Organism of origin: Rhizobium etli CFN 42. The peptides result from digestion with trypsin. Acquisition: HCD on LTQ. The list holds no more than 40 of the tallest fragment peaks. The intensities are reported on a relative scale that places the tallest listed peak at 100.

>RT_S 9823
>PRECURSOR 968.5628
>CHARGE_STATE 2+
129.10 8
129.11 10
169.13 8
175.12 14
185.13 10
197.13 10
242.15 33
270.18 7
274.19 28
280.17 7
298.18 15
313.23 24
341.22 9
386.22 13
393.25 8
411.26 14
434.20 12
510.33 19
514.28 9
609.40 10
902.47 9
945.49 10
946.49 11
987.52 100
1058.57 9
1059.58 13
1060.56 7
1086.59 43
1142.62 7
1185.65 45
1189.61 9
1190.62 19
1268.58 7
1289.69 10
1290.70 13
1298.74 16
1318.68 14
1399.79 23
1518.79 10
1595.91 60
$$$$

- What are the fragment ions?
  VP-CO internal (169.13), y1 (175.12), b2 (185.13), VP internal (197.13), b3 (242.15), LGV internal (270.18), y2 (274.19), PVT-H2O internal (280.17), PVT internal (298.18), a4 (313.23), b4 (341.22), PVTI internal (411.26), PVTIV internal (510.33), PVTIVV internal (609.40), y9 (987.52), y10 (1086.59), y11 (1185.65), y12 (1298.74), y13 (1399.79), y15 (1595.91)

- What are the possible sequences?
  ALGVPVTIVVPETTAVDVR
Assignment confidence: 99%

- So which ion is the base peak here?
  That's y9 at m/z 987.52, in other words the last 9 residues (PETTAVDVR), charge 1+.

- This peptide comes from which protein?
  L-serine ammonia-lyase (RHE_CH04092, Q2K2V1), residues 77 to 95.

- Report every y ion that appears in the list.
  y1, y2, y9, y10, y11, y12, y13 and y15.

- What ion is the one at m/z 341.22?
  The peak at m/z 341.22 comes from b4, that is, the first 4 residues (ALGV), charge 1+.